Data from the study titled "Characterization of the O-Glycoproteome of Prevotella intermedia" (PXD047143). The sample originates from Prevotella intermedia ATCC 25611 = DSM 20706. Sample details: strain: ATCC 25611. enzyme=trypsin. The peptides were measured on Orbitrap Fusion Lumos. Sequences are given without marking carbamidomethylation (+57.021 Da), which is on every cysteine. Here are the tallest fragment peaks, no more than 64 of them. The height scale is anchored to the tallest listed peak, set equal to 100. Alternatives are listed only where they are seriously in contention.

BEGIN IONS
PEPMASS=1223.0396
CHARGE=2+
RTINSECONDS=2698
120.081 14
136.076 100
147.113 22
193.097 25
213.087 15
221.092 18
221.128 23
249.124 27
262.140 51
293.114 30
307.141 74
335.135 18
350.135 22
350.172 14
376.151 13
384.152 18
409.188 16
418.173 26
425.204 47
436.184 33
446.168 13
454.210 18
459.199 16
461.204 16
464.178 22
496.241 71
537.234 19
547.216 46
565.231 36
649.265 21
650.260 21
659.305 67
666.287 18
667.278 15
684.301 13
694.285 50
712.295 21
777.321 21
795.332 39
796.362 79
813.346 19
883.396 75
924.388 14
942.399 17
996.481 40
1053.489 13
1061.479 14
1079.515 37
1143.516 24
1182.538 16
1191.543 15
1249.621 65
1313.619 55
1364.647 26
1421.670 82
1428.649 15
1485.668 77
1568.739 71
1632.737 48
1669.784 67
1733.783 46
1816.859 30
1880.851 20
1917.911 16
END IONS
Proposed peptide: GGGYETFTFGDGLM(ox)LSHYAYDK (99%)
Modified residues: oxidation on M14
Calculated monoisotopic mass: 2444.0631 Da
Precursor mass error: +0.6 ppm
Intensity explained: 86%
Bonds covered: 17 of 21
Measured neutral mass: 2444.065 Da
Residues the ladder does not order: G1-Y4, G12-L13
Annotation: immonium F 120.081; immonium Y 136.076; y1 147.113; internal GY-CO 193.097; internal GY 221.092; internal TF-CO 221.128; internal TF 249.124; y2 262.140; internal YE 293.114; a4 307.141; b4 335.135; internal GYE 350.135; internal TFT 350.172; y3 425.204; a5 436.184; b5-H2O 446.168; internal SHYA 459.199; b5 464.178; y4 496.241; a6 537.234; b6-H2O 547.216; b6 565.231; y5 659.305; a7 684.301; b7-H2O 694.285; b7 712.295; b8-H2O 795.332; y6 796.362; b8 813.346; y7 883.396; b9-H2O 942.399; y8 996.481; y9-CH4SO 1079.515; y9 1143.516; y11-CH4SO 1249.621; y11 1313.619; y12-CH4SO 1364.647; y13-CH4SO 1421.670; y12 1428.649; y13 1485.668; y14-CH4SO 1568.739; y14 1632.737; y15-CH4SO 1669.784; y15 1733.783; y16-CH4SO 1816.859; y16 1880.851; y17-CH4SO 1917.911